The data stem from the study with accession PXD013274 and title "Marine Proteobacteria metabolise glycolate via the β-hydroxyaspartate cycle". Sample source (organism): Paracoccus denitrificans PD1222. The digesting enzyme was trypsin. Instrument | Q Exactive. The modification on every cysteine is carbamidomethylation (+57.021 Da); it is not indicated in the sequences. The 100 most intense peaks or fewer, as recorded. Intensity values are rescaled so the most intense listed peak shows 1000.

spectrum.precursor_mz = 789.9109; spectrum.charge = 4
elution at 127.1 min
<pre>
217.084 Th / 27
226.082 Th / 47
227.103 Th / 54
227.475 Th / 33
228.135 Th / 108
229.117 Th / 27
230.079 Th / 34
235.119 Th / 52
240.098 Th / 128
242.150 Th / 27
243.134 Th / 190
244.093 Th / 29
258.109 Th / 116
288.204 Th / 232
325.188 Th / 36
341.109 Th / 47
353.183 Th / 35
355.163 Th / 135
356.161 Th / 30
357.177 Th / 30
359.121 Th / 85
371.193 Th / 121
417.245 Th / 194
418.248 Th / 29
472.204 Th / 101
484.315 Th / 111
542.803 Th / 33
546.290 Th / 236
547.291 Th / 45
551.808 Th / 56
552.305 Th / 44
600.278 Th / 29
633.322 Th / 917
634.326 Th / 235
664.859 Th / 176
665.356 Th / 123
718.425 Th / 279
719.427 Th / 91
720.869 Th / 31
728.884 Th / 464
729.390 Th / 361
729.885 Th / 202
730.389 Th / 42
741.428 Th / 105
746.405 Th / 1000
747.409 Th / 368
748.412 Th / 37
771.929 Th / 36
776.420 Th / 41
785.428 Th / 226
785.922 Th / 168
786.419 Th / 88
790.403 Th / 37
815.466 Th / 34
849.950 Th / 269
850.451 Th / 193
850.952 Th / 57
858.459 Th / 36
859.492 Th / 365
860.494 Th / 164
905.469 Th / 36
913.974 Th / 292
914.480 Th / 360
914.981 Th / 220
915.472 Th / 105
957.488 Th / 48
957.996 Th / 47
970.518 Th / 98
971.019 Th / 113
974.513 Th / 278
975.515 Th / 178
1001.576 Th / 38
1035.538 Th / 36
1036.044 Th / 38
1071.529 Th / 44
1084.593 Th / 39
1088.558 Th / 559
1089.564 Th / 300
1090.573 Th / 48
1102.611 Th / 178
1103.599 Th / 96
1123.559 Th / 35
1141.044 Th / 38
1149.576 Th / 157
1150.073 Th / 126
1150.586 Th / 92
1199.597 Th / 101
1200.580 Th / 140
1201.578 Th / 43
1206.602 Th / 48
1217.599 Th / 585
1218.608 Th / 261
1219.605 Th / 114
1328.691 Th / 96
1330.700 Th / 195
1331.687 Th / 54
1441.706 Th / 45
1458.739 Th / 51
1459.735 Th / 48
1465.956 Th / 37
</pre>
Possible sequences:
- KIELPHPWTPEQLEQIENDILSEEIR | 99%
PTMs: none; Molecular formula: C141H222N36O46; Monoisotopic mass: 3155.6139 Da; Bond coverage: 17 of 25; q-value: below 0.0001; Source protein: FAS1-like dehydratase domain-containing protein (Pden_3229, A1B716); Residues: 179-204; Species: Paracoccus denitrificans; Measured neutral mass: 3155.614 Da
Annotated peaks: 217.084 = internal SE, 226.082 = internal EN-H2O, 227.103 = internal PE, 229.117 = internal DI, 230.079 = internal ND, 235.119 = internal PH, 240.098 = internal EQ-H2O, 242.150 = internal QL, 243.134 = internal IE, 244.093 = internal EN, 258.109 = internal EQ, 288.204 = y2, 341.109 = internal END-H2O, 353.183 = internal EQL-H2O, 355.163 = internal PEQ, 357.177 = internal IEN, 359.121 = internal END, 371.193 = internal EQL, 417.245 = y3, 418.248 = y3 13C, 472.204 = internal IEND, 484.315 = b4, 542.803 = b9-H2O 2+, 546.290 = y4, 547.291 = y4 13C, 551.808 = b9 2+, 552.305 = b9 2+ 13C, 633.322 = y5, 634.326 = y5 13C, 664.859 = b11 2+, 665.356 = b11 2+ 13C, 718.425 = b6, 719.427 = b6 13C, 720.869 = y12-H2O 2+, 728.884 = b12 2+, 729.390 = b12 2+ 13C, 729.885 = b12 2+ 13C2, 730.389 = b12 2+ 13C3, 746.405 = y6, 747.409 = y6 13C, 748.412 = y6 13C2, 776.420 = b13-H2O 2+, 785.428 = b13 2+, 849.950 = b14 2+, 850.451 = b14 2+ 13C, 850.952 = b14 2+ 13C2, 859.492 = y7, 860.494 = y7 13C, 905.469 = b15-NH3 2+, 913.974 = b15 2+, 914.480 = b15 2+ 13C, 914.981 = b15 2+ 13C2, 957.488 = y8-NH3, 970.518 = b16 2+, 971.019 = b16 2+ 13C, 974.513 = y8, 975.515 = y8 13C, 1071.529 = y9-NH3, 1084.593 = b9-H2O, 1088.558 = y9, 1089.564 = y9 13C, 1090.573 = y9 13C2, 1102.611 = b9, 1149.576 = b19 2+, 1150.073 = b19 2+ 13C, 1199.597 = y10-H2O, 1200.580 = y10-NH3, 1201.578 = y10-NH3 13C, 1217.599 = y10, 1218.608 = y10 13C, 1219.605 = y10 13C2, 1328.691 = b11, 1330.700 = y11, 1441.706 = y12-NH3, 1458.739 = y12, 1459.735 = y12 13C